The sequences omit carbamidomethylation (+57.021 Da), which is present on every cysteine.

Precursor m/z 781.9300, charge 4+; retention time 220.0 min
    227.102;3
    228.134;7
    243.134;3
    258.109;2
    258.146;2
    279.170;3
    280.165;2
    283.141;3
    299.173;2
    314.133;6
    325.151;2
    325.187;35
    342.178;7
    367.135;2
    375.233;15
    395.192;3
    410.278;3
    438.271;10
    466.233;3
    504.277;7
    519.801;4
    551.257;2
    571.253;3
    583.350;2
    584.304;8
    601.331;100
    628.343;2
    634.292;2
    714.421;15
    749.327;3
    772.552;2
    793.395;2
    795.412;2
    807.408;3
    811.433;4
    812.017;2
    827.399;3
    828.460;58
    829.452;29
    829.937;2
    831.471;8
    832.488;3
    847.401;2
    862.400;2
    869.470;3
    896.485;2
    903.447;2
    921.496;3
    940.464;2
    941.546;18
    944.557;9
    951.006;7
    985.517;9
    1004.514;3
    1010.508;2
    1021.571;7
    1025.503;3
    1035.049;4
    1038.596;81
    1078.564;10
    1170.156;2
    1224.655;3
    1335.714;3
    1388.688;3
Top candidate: KLNNLTFLYLDHNALESVPLNLPESLR picked at isotope +1
Probability: 85%
Runners-up: something else, 15%
Protein match: Mimecan (OGN, P20774) | Protein positions: 211-237 | Species: Homo sapiens | Residues whose order the peaks leave open: K1-L5, T6-F7, Y9-D11, H12-A14, L15-V18, S25-R27
Fragment assignments: PE internal = 227.10, LN internal = 228.13, LE internal = 243.13, NAL internal = 299.17, PES internal = 314.13, PLN internal = 325.19, LNN internal = 342.18, DHN internal = 367.14, y3 = 375.23, PLNL internal = 438.27, y4 = 504.28, y9^2+ = 519.80, b5 = 583.35, y5-17 = 584.30, y5 = 601.33, y6 = 714.42, y7-17 = 811.43, y7 = 828.46, b14^2+ = 829.45, b7 = 831.47, y8 = 941.55, b8 = 944.56, b17-17^2+ = 985.52, y9-17 = 1021.57, b18-17^2+ = 1035.05, y9 = 1038.60, b11 = 1335.71

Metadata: The sample was prepared from Homo sapiens. Digestion: trypsin. Ion dissociation was performed by HCD.